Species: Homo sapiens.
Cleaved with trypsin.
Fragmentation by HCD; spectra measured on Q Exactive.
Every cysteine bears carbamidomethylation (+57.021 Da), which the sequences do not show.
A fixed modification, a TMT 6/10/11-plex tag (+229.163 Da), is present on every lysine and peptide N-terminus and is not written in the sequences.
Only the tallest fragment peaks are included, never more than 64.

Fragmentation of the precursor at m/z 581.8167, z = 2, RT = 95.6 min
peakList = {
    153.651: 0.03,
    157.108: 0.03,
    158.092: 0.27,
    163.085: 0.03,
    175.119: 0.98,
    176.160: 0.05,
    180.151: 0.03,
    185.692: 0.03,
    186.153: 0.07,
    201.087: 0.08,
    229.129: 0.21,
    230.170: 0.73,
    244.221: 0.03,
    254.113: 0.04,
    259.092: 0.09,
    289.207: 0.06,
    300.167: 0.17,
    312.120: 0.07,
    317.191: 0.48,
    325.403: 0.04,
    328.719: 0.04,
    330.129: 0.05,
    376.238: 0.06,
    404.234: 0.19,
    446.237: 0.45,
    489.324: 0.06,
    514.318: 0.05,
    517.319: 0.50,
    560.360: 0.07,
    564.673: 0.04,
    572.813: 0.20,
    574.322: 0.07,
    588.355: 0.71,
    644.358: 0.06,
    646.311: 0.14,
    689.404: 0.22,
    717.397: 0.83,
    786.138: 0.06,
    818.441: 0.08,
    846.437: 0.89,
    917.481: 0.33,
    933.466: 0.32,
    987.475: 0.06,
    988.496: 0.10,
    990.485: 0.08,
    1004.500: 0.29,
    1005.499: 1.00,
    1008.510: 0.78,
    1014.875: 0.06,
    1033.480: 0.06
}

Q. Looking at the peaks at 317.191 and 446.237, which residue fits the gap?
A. The gap equals 129.046 and corresponds to glutamate (E), which has a residue mass of 129.043.

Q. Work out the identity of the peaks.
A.
| m/z | ion |
|---|---|
| 175.12 | y1 |
| 846.44 | b6 |
| 717.40 | b5 |
| 230.17 | intact tag |
| 588.36 | b4 |
| 517.32 | b3 |
| 317.19 | y3 |
| 446.24 | y4 |
| 917.48 | b7 |
| 158.09 | y1-NH3 |
| 689.40 | a5 |
| 229.13 | y2-NH3 |
| 572.81 | parent-H2O 2+ |
| 404.23 | b2 |
| 300.17 | y3-NH3 |
| 646.31 | y6 |
| 259.09 | int(EE) |
| 201.09 | int(AE) |
| 818.44 | a6 |
| 560.36 | a4 |
| 312.12 | int(AEE-H2O) |
| 289.21 | a1 |
| 376.24 | a2 |
| 489.32 | a3 |
| 330.13 | int(AEE) |
| 157.11 | y1-H2O |

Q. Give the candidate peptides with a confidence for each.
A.
1) SSLAEEAAR (confidence 0.99)

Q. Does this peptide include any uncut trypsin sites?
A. Zero.